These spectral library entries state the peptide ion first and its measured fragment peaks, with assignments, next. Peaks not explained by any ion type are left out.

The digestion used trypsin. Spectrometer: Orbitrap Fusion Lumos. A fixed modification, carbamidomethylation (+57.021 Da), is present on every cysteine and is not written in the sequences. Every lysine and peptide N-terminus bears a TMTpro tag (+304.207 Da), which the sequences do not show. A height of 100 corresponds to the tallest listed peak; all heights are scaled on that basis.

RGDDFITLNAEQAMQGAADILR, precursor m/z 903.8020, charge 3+
374.699 73 b4^2
401.286 52 y3
448.233 25 b5^2
504.773 29 b6^2
546.293 34 b7-H2O^2
555.298 48 b7^2
611.840 37 b8^2
668.861 72 b9^2
669.362 100 b9^2 M+1
704.381 35 b10^2
704.881 40 b10^2 M+1
715.408 78 y7
748.390 31 b4
768.902 39 b11^2
769.401 45 b11^2 M+1
832.930 33 b12^2
833.431 52 b12^2 M+1
843.465 47 y8
974.508 51 y9
1045.543 52 y10
1046.547 62 y10 M+1
1173.602 30 y11
Confidence: confident

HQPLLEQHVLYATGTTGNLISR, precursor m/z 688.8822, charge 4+
110.071 59 imm. H
136.076 14 imm. Y
175.119 12 y1
262.151 17 y2
285.669 64 b2^2
334.196 15 b3^2
375.235 32 y3
390.738 43 b4^2
414.278 14 a1
429.909 56 b8^3
442.274 94 b1
447.280 18 b5^2
462.932 43 b9^3
488.319 19 y4
500.626 26 b10^3
511.801 38 b6^2
570.332 77 b2
575.830 89 b7^2
644.359 100 b8^2
659.382 83 y6
693.893 61 b9^2
718.387 16 PLLEQH internal
750.435 54 b10^2
760.430 58 y7
831.967 18 b11^2
861.478 25 y8
918.498 59 y9
1019.546 41 y10
1022.595 14 b6
1090.584 29 y11
1150.653 27 b7
1253.646 26 y12
1366.733 22 y13
Confidence: confident

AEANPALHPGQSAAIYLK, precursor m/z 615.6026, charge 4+
110.071 24 imm. H
136.076 36 imm. Y
283.140 5 ANP internal
305.214 6 whole tag
451.320 100 y1
505.296 7 b2
512.246 8 PGQSAA internal
554.808 9 b8^2
564.404 49 y2
576.331 8 b3
690.374 19 b4
695.874 9 b11^2
727.467 27 y3
730.385 13 b12-H2O^2
739.388 13 b12^2
765.903 14 b13-H2O^2
774.908 25 b13^2
810.426 71 b14^2
858.464 10 b6
866.968 20 b15^2
971.548 20 b7
1108.606 18 b8
Confidence: confident

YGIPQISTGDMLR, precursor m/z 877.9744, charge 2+
305.214 24 whole tag
419.242 43 y3
440.282 11 a1
468.276 21 b1
525.297 51 b2
610.386 33 a3
638.382 65 b3
779.372 13 y7
863.493 13 b5
1117.564 100 y10
1287.666 27 y12
Confidence: confident

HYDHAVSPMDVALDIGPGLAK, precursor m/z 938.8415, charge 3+
344.126 20 PMD internal
395.261 14 y5^2
423.771 7 y6^2
429.214 26 b4^2
431.158 11 SPMD internal
442.271 11 b1
443.195 7 PMDV internal
451.319 51 y1
464.732 36 b5^2
514.268 27 b6^2
522.356 62 y2
548.777 25 b7-H2O^2
557.782 27 b7^2
605.336 7 b2
635.442 14 y3
671.829 10 b9^2
692.462 15 y4
720.362 29 b3
729.342 100 b10^2
778.875 42 b11^2
789.513 72 y5
814.394 44 b12^2
846.535 82 y6
857.420 21 b4
928.451 66 b5
959.617 13 y7
1027.525 39 b6
1074.643 12 y8
1096.545 22 b7-H2O
1114.559 22 b7
Confidence: confident

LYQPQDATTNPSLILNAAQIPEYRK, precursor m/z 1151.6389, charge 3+
298.175 6 PSL internal
305.214 8 whole tag
341.144 13 PQD internal
390.302 9 a1
418.297 32 b1
498.791 12 y5^2
581.360 32 b2
681.424 11 a3
709.418 100 b3
770.482 11 y3
803.963 7 y11^2
934.528 11 b5
979.552 8 y5-NH3
996.576 55 y5
1009.087 13 y15^2
1049.555 21 b6
1109.660 13 y6
1120.591 13 b7
1221.639 11 b8
1237.718 13 y7
1308.754 20 y8
1322.686 9 b9
1372.745 10 y22^2
1379.792 14 y9
1436.729 21 b10
1493.833 23 y10
1606.916 23 y11
1720.005 12 y12
2017.168 12 y15
Confidence: confident